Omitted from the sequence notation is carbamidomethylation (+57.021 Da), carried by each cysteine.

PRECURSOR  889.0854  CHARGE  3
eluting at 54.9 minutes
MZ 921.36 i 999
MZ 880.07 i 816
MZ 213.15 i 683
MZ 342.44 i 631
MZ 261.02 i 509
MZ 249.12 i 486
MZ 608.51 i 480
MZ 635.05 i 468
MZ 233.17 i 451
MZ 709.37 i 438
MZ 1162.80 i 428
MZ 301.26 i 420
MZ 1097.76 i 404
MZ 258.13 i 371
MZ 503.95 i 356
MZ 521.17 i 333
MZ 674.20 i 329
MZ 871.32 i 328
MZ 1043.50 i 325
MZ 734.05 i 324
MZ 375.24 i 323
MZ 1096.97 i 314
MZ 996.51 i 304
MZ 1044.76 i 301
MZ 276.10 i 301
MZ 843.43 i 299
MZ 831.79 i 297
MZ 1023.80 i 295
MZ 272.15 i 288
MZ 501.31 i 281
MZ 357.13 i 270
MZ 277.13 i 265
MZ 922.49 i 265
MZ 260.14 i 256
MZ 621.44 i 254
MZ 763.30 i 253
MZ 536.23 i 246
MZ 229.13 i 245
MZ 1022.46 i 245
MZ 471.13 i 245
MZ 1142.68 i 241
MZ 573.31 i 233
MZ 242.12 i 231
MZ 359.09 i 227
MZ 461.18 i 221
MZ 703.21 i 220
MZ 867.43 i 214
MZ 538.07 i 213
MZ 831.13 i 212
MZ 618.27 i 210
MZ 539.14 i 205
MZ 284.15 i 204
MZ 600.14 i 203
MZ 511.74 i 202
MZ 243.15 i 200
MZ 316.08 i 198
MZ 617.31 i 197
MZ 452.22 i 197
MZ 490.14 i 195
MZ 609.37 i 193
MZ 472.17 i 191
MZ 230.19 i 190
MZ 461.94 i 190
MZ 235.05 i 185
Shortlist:
#1 LFLQTAYASIEDAGYTPDSLCSSR: 90%
Explained intensity: 20% | Bonds covered: 5 of 23 | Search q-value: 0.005 | Neutral mass: 2664.234 Da | Stretches of unproven order: L1-F2, L3-A6, Y7-Y15, P17-D18, S19-R24
Ion assignments:
MZ 921.36 i 999 annotation y8
MZ 880.07 i 816 annotation ?
MZ 213.15 i 683 annotation ?
MZ 342.44 i 631 annotation ?
MZ 261.02 i 509 annotation b2
MZ 249.12 i 486 annotation ?
MZ 608.51 i 480 annotation ?
MZ 635.05 i 468 annotation ?
MZ 233.17 i 451 annotation a2
MZ 709.37 i 438 annotation y6
MZ 1162.80 i 428 annotation ?
MZ 301.26 i 420 annotation ?
MZ 1097.76 i 404 annotation ?
MZ 258.13 i 371 annotation ?
MZ 503.95 i 356 annotation ?
MZ 521.17 i 333 annotation ?
MZ 674.20 i 329 annotation b6
MZ 871.32 i 328 annotation ?
MZ 1043.50 i 325 annotation ?
MZ 734.05 i 324 annotation ?
MZ 375.24 i 323 annotation ?
MZ 1096.97 i 314 annotation ?
MZ 996.51 i 304 annotation y18^2+
MZ 1044.76 i 301 annotation ?
MZ 276.10 i 301 annotation ?
MZ 843.43 i 299 annotation ?
MZ 831.79 i 297 annotation ?
MZ 1023.80 i 295 annotation ?
MZ 272.15 i 288 annotation ?
MZ 501.31 i 281 annotation ?
MZ 357.13 i 270 annotation ?
MZ 277.13 i 265 annotation ?
MZ 922.49 i 265 annotation y8 13C
MZ 260.14 i 256 annotation ?
MZ 621.44 i 254 annotation ?
MZ 763.30 i 253 annotation ?
MZ 536.23 i 246 annotation ?
MZ 229.13 i 245 annotation ?
MZ 1022.46 i 245 annotation y9 or b19^2+
MZ 471.13 i 245 annotation ?
MZ 1142.68 i 241 annotation ?
MZ 573.31 i 233 annotation ?
MZ 242.12 i 231 annotation ?
MZ 359.09 i 227 annotation ?
MZ 461.18 i 221 annotation y8^2+
MZ 703.21 i 220 annotation ?
MZ 867.43 i 214 annotation ?
MZ 538.07 i 213 annotation ?
MZ 831.13 i 212 annotation ?
MZ 618.27 i 210 annotation ?
MZ 539.14 i 205 annotation ?
MZ 284.15 i 204 annotation ?
MZ 600.14 i 203 annotation ?
MZ 511.74 i 202 annotation y9^2+
MZ 243.15 i 200 annotation ?
MZ 316.08 i 198 annotation ?
MZ 617.31 i 197 annotation ?
MZ 452.22 i 197 annotation ?
MZ 490.14 i 195 annotation ?
MZ 609.37 i 193 annotation ?
MZ 472.17 i 191 annotation ?
MZ 230.19 i 190 annotation ?
MZ 461.94 i 190 annotation ?
MZ 235.05 i 185 annotation ?

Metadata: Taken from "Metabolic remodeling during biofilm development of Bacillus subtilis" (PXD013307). Organism(s): Bacillus subtilis subsp. subtilis NCIB 3610 = ATCC 6051 = DSM 10. Sample details: strain: NCIB 3610; material: pellicle biofilm cells; time: 32 h. Digestion was done with trypsin. MS/MS fragmentation: HCD. The fragment scans are low resolution (about ±0.5 m/z).